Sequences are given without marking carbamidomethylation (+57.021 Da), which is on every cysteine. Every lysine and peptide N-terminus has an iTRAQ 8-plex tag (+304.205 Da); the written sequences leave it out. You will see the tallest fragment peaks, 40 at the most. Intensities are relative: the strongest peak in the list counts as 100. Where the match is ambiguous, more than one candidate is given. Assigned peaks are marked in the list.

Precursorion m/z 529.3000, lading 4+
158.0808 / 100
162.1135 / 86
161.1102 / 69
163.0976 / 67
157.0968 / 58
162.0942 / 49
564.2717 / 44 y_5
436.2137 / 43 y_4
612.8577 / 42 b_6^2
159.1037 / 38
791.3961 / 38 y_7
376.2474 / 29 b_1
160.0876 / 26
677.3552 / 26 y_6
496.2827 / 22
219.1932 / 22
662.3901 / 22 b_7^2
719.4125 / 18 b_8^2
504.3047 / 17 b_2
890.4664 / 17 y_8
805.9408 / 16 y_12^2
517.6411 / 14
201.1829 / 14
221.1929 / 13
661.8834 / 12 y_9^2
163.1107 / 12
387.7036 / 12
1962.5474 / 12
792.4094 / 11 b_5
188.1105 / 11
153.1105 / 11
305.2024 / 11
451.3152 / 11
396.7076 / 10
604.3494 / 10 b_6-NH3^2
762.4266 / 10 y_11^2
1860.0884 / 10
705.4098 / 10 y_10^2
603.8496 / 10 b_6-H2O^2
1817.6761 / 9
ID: AQSNSKVNLQSSSR
How sure: 99%
Other contenders: n/a
Calculated mass: 2113.1701 Da
Backbone bonds with an ion: 10 of 13
Order not shown by the fragments: S11-R14

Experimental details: The sample material stems from Phaeodactylum tricornutum. Sample details: material: cells; fraction: fraction 4. Tandem mass spectra were obtained on LTQ Orbitrap Velos.